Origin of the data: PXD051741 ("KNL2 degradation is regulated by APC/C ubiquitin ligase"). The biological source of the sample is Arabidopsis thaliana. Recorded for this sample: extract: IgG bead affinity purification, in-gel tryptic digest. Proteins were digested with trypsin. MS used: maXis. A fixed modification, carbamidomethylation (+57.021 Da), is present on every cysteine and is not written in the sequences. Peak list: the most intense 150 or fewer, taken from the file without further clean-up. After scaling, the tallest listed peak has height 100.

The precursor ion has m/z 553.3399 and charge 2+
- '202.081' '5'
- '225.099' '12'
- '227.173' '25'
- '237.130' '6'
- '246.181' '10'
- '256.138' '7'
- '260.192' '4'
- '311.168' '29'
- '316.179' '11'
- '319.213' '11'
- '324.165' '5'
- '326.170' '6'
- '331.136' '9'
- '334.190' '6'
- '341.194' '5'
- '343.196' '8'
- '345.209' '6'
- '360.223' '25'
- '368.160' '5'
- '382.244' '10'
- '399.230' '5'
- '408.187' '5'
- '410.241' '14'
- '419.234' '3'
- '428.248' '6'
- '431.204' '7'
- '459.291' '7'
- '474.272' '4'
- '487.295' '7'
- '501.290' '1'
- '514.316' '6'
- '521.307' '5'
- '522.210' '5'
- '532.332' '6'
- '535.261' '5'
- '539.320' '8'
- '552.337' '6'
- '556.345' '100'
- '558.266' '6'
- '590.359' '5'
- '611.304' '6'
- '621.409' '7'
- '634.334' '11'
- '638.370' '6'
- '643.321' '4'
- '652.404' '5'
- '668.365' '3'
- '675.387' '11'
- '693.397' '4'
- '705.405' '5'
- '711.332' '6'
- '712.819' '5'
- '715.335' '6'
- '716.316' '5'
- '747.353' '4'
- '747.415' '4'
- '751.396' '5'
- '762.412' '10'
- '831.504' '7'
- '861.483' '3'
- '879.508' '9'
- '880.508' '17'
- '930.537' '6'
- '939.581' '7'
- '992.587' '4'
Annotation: 246.18 y2 +VK, 360.22 y3 +N, 459.29 y4 +V, 556.35 y5 +P, 693.40 y6 +H, 879.51 y8 +VS, 992.59 y9 +L, 227.17 b2 +IL, 343.20 y3-NH3, 539.32 y5-NH3, 311.17 int(PVN), 324.17 int(VSH), 410.24 int(PVNV)
Putative peptide: ILVSHPVNVK - 99%
Modified residues: none; Elemental formula: C51H88N14O13; Precursor error: -0.3 ppm; Bond coverage: 7 of 9; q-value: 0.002; Residues the ladder does not order: V3-S4, V9-K10